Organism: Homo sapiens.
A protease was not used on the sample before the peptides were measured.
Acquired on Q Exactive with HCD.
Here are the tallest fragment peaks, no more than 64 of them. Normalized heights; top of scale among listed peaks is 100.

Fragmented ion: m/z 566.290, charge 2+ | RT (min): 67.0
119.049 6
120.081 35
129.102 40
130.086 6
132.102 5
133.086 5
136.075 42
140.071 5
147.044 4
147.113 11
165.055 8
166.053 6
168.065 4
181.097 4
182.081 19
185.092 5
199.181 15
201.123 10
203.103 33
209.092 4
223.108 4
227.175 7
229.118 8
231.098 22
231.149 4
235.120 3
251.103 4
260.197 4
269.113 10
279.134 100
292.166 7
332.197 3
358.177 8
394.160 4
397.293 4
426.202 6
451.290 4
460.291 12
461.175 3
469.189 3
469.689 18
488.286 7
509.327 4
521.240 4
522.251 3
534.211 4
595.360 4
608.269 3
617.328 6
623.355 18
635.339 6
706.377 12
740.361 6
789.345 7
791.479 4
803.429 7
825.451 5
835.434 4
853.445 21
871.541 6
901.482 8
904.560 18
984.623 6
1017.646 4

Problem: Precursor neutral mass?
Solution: Computed: 1130.565 Da. Method: (m/z − 1.00728) × 2.

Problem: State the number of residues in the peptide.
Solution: Residues: 9.

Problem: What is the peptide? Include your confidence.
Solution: TEYKIAFPY, high

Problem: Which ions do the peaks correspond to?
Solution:
120.081 → imm F
136.075 → imm Y
182.081 → y1
203.103 → a2
231.098 → b2
279.134 → y2
292.166 → int. YK
332.197 → int. IAF
394.160 → b3
426.202 → y3
460.291 → int. KIAF
522.251 → b4
617.328 → b5-H2O
635.339 → b5
706.377 → b6
825.451 → a7
835.434 → b7-H2O
853.445 → b7
901.482 → y7

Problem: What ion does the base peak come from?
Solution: m/z 279.134 represents y2, namely the last 2 residues (PY), charge 1+.

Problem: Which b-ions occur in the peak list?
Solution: b2, b3, b4, b5, b6 and b7.

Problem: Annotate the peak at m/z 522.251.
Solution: m/z 522.251 is labelled b4, which refers to the first 4 residues (TEYK), charge 1+.

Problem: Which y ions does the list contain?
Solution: y1, y2, y3 and y7.